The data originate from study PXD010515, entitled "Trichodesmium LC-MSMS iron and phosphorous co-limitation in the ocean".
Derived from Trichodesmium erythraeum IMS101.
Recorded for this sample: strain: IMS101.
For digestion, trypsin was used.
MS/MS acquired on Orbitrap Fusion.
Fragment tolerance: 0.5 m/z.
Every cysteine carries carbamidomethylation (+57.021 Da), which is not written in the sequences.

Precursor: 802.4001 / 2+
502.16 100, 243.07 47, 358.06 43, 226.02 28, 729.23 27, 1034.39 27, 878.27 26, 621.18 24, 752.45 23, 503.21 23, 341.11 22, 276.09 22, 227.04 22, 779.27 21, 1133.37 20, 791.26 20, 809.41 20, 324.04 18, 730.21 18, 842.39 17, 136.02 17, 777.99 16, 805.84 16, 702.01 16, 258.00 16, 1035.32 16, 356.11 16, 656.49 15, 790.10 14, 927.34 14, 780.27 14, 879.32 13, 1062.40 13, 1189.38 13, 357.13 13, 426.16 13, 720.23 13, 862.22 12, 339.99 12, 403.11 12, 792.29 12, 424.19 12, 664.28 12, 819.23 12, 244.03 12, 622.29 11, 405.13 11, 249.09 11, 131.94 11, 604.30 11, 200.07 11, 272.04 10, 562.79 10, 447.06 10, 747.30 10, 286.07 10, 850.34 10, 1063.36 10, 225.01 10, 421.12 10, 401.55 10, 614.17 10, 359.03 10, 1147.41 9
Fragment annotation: 276.09 y2 | 405.13 y3 | 502.16 y4 | 729.23 y7 | 842.39 y8 | 1062.40 y10 | 1133.37 y11 | 243.07 b2 | 358.06 b3 | 225.01 b2-H2O | 226.02 b2-NH3 | 339.99 b3-H2O | 341.11 b3-NH3 | 136.02 imm. Y | 359.03 b3 isotope | 1063.36 y10 isotope
Potential peptides:
1. NQDIAGYLGGLPEEK	near certain, 99%
Molecular formula: C70H110N18O25 | Mass error: -2.1 ppm | Cleavages seen: 9 of 14 | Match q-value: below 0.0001